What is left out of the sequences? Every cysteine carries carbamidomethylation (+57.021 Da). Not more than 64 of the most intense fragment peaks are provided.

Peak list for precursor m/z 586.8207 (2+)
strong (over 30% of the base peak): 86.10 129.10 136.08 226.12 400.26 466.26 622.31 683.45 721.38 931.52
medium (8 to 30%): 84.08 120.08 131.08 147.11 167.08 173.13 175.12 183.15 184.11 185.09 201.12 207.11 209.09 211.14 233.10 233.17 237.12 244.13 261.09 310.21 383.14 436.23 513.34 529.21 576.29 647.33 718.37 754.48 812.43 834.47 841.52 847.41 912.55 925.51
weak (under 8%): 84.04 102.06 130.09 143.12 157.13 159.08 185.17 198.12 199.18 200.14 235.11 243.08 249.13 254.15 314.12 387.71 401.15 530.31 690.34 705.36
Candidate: EMASAGLIPGVK
Match probability: 0.99
Molecular formula: C51H89N13O16S
Monoisotopic mass: 1171.6271 Da
Bonds covered: 7 of 11
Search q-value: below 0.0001
Precursor neutral mass: 1171.627 Da
Order not fixed by the main ion series: E1-M2, G6-L7, P9-V11
Interpreted peaks: y1-H2O 129.10, y4 400.26, Imm-L/I 86.10, y7 683.45, a2 233.10, y9 841.52, y8 754.48, y10 912.55, b2 261.09, y5 513.34, y1 147.11, Imm-K-NH3 84.08, b6-H2O 529.21, b3-H2O 314.12, a1 102.06, b4-H2O 401.15, Imm-E-H2O 84.04, b2-H2O 243.08, internal PGV 254.15, y1-NH3 130.09

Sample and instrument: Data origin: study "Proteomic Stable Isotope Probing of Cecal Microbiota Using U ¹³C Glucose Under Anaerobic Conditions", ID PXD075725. The peptides come from proteins digested with trypsin. Recorded with HCD fragmentation (instrument: Orbitrap Fusion Lumos).